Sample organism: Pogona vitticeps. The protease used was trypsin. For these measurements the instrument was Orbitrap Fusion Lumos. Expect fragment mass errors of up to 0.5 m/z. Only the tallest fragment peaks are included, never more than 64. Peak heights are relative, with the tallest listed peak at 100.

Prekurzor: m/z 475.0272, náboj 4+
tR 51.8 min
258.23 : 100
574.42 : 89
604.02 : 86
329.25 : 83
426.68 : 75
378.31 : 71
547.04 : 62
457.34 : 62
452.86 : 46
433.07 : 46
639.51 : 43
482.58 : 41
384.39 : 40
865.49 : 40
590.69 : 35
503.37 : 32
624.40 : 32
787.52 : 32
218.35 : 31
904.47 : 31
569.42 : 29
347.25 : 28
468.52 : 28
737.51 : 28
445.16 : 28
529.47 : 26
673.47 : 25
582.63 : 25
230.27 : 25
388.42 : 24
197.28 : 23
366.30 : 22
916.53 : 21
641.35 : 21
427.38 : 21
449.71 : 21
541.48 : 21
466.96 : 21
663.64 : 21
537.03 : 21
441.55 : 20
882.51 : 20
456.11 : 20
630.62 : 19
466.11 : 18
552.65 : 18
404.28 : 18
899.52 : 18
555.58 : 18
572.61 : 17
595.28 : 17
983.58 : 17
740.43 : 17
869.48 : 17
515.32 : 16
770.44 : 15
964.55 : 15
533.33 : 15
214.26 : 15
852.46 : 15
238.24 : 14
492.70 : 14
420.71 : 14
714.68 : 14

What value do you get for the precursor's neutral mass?
Taking the proton mass 1.00728 off the m/z and then multiplying by 4 gives 1896.080 Da.

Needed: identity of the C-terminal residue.
Lysine (K)

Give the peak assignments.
{"574.42": "y5", "329.25": "b3", "590.69": "y17+++", "503.37": "y4", "787.52": "y7", "737.51": "b7-NH3", "673.47": "y6", "388.42": "y3", "916.53": "y8", "641.35": "b6", "537.03": "y10++", "882.51": "b9", "899.52": "y8-NH3", "572.61": "y11++", "770.44": "y7-NH3", "214.26": "a2"}

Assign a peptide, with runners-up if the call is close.
  QISVRGLAGVENVADLKK, confident, 99%

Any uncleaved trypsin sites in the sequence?
2 (after R5 and K17).